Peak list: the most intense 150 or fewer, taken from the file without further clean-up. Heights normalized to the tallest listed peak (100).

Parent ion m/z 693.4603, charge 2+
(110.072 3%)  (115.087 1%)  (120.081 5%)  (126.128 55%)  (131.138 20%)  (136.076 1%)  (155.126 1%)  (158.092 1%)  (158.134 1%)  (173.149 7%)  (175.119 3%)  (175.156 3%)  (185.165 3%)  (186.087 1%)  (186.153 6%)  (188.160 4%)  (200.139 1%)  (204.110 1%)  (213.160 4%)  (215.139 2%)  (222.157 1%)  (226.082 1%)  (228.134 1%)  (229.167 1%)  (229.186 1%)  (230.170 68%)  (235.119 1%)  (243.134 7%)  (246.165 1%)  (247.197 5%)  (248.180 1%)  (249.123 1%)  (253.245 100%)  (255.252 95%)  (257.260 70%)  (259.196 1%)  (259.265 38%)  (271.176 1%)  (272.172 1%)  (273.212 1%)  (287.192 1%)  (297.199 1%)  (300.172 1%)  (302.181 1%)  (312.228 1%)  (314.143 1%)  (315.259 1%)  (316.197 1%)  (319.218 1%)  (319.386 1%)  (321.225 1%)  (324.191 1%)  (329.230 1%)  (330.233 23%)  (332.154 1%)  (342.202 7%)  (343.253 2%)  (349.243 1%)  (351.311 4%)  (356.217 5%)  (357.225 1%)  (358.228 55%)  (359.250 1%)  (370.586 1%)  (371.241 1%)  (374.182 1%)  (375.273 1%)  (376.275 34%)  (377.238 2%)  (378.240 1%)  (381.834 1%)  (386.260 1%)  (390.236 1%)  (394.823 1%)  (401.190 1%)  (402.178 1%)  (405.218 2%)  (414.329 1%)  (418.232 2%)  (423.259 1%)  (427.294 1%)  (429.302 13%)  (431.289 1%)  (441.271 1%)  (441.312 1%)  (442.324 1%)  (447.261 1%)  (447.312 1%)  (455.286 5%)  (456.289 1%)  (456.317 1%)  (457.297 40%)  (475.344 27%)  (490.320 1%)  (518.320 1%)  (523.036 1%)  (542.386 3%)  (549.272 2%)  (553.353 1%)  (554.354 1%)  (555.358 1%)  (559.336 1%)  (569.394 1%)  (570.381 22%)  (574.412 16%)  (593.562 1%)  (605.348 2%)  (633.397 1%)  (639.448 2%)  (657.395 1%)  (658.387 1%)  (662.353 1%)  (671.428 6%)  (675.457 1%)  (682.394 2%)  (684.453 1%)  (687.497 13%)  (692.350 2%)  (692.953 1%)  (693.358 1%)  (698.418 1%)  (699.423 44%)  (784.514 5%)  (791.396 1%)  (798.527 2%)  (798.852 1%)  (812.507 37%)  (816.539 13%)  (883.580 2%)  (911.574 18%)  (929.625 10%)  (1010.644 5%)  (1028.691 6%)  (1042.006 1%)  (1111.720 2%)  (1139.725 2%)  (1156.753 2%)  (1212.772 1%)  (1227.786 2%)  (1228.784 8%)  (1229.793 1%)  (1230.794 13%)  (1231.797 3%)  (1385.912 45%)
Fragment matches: 126.128 tag reporter, 131.138 tag reporter, 185.165 int(VI-CO), 213.160 int(VI), 215.139 int(IE-CO), 230.170 cleaved tag, 243.134 int(IE), 312.228 int(LVV), 324.191 int(VIE-H2O), 330.233 a1+, 342.202 int(VIE), 356.217 int(IEL), 358.228 b1+, 359.250 y1-NH3+, 376.275 y1+, 429.302 a2+, 441.271 int(ELVV), 455.286 int(VIEL), 456.289 int(VIEL) isotope, 457.297 b2+, 475.344 y2+, 542.386 a3+, 553.353 b3-NH3+, 570.381 b3+, 574.412 y3+, 671.428 a4+, 682.394 b4-NH3+, 684.453 parent-H2O++, 687.497 y4+, 699.423 b4+, 784.514 a5+, 798.527 y5-H2O+, 812.507 b5+, 816.539 y5+, 883.580 a6+, 911.574 b6+, 929.625 y6+, 1010.644 b7+, 1028.691 y7+, 1385.912 parent+
Leading candidate: (tmt)-QVIELVVK(tmt)
Posterior probability: 99%
Modifications: a TMT 6/10/11-plex tag on the N-terminus and a TMT 6/10/11-plex tag on K8
Formula: C59[13C]8H118N12[15N]2O16
Calculated monoisotopic mass: 1384.9059 Da
Precursor mass error: +0.1 ppm
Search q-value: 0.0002
Protein: NADPH-dependent aldehyde reductase 1 (KIW84_040221, A0A9D4X4R2)
Residues: 115-122
Precursor neutral mass: 1384.906 Da
Order not shown by the fragments: none

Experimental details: This one is from Lathyrus oleraceus subsp. oleraceus. The protease used was trypsin. Data were collected on Q Exactive.